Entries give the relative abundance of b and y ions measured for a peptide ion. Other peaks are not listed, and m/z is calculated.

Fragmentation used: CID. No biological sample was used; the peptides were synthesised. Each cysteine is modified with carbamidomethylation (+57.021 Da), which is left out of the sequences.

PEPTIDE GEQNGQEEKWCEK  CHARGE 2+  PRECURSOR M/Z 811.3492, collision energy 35
276.155:18 "y2+"
315.130:5 "b3+"
429.173:5 "b4+"
436.186:55 "y3+"
486.194:5 "b5+"
568.756:8 "y8++"
593.760:5 "b10++"
597.266:29 "y9++"
614.253:11 "b6+"
622.265:100 "y4+"
654.288:47 "y10++"
718.317:74 "y11++"
738.296:16 "b12++"
743.295:11 "b7+"
750.360:71 "y5+"
872.338:16 "b8+"
879.403:55 "y6+"
1000.433:21 "b9+"
1008.445:53 "y7+"
1136.504:8 "y8+"
1186.512:39 "b10+"
1193.526:29 "y9+"
1307.568:24 "y10+"
1346.543:16 "b11+"
1475.586:16 "b12+"

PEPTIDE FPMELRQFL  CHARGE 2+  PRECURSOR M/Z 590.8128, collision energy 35
245.128:9 "b2+"
279.170:4 "y2+"
376.169:5 "b3+"
403.232:1 "y6++"
451.731:16 "b7++"
468.752:7 "y7++"
505.212:9 "b4+"
517.279:100 "y8++"
525.266:35 "b8++"
563.330:15 "y4+"
618.296:3 "b5+"
676.414:23 "y5+"
774.397:6 "b6+"
805.457:28 "y6+"
902.455:9 "b7+"
936.497:35 "y7+"
1033.550:6 "y8+"
1049.524:2 "b8+"

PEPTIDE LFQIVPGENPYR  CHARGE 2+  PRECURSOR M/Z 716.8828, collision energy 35
389.218:8 "b3+"
416.701:2 "y7++"
435.235:1 "y3+"
502.302:11 "b4+"
549.278:2 "y4+"
586.807:6 "y10++"
601.371:46 "b5+"
698.424:2 "b6+"
735.342:2 "y6+"
832.395:100 "y7+"
884.488:2 "b8+"
931.463:15 "y8+"
998.531:1 "b9+"
1044.547:6 "y9+"
1172.606:1 "y10+"

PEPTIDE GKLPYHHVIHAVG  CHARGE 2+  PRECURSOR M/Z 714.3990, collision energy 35
299.208:4 "b3+"
383.204:5 "y4+"
496.288:3 "y5+"
559.324:2 "b5+"
565.299:8 "y10++"
591.830:28 "b10++"
595.356:2 "y6+"
621.841:13 "y11++"
627.349:63 "b11++"
676.883:100 "b12++"
696.383:24 "b6+"
732.415:4 "y7+"
833.442:2 "b7+"
869.474:3 "y8+"
932.510:7 "b8+"
1045.594:12 "b9+"
1129.590:19 "y10+"
1242.674:1 "y11+"

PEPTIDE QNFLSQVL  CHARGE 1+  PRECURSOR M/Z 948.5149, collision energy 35
390.177:8 "b3+"
446.261:4 "y4+"
503.261:14 "b4+"
559.345:6 "y5+"
590.293:14 "b5+"
706.413:14 "y6+"
718.352:27 "b6+"
817.420:100 "b7+"

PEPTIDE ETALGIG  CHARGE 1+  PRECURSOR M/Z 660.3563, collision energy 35
246.145:1 "y3+"
302.135:5 "b3+"
359.229:8 "y4+"
415.219:14 "b4+"
430.266:6 "y5+"
472.240:15 "b5+"
585.324:100 "b6+"

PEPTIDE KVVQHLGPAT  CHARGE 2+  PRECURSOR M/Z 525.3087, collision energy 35
228.171:3 "b2+"
288.155:8 "y3+"
296.682:3 "b5++"
298.164:2 "y6++"
327.239:9 "b3+"
345.177:12 "y4+"
353.224:2 "b6++"
381.735:6 "b7++"
411.727:2 "y8++"
430.261:8 "b8++"
455.298:11 "b4+"
458.261:13 "y5+"
461.261:9 "y9++"
465.780:100 "b9++"
592.357:14 "b5+"
595.320:15 "y6+"
705.441:33 "b6+"
723.378:22 "y7+"
762.462:19 "b7+"
822.447:19 "y8+"
859.515:1 "b8+"
921.515:14 "y9+"
930.552:4 "b9+"

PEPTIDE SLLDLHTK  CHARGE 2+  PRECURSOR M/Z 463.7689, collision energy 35
147.113:1 "y1+"
201.123:33 "b2+"
248.160:8 "y2+"
249.655:1 "y4++"
314.207:6 "b3+"
363.711:34 "y6++"
385.219:8 "y3+"
390.716:2 "b7++"
420.253:11 "y7++"
429.234:6 "b4+"
498.303:12 "y4+"
542.318:2 "b5+"
613.330:42 "y5+"
679.377:8 "b6+"
726.414:100 "y6+"
780.425:3 "b7+"